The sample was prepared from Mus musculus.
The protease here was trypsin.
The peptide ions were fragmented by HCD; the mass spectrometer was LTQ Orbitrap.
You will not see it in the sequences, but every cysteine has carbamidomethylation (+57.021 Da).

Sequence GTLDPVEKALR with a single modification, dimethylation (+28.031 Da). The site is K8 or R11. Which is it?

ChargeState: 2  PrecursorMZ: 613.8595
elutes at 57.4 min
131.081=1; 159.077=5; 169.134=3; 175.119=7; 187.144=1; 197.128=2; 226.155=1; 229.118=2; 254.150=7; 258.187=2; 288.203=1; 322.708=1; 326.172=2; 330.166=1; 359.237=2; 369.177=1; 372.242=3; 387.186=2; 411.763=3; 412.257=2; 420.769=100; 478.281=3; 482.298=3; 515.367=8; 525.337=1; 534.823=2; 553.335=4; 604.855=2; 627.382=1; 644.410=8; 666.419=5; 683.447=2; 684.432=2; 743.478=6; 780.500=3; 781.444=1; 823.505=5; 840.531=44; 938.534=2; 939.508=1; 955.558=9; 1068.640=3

For y1 at 175.119, y3 at 359.237 and b9 at 939.508, K8 gives a match and placement on R11 gives none. GTLDPVEK(me2)ALR, modified at K8.

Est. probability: 90%
Assignments: 131.08 a2 | 159.08 b2 | 169.13 internal PV-CO | 175.12 y1 | 197.13 internal PV | 229.12 internal LD | 254.15 b3-H2O | 288.20 y2 | 322.71 y5++ | 326.17 internal LDP | 330.17 internal TLD | 359.24 y3 | 369.18 b4-H2O | 372.24 y6++ | 387.19 b4 | 411.76 y7-H2O++ | 412.26 y7-NH3++ | 420.77 y7++ | 478.28 y8++ | 482.30 internal PVEK(me2) | 515.37 y4 | 534.82 y9++ | 553.34 internal PVEK(me2)A | 604.86 precursor-H2O++ | 627.38 y5-NH3 | 644.41 y5 | 666.42 internal PVEK(me2)AL | 743.48 y6 | 823.51 y7-NH3 | 840.53 y7 | 938.53 y8-NH3 | 939.51 b9 | 955.56 y8 | 1068.64 y9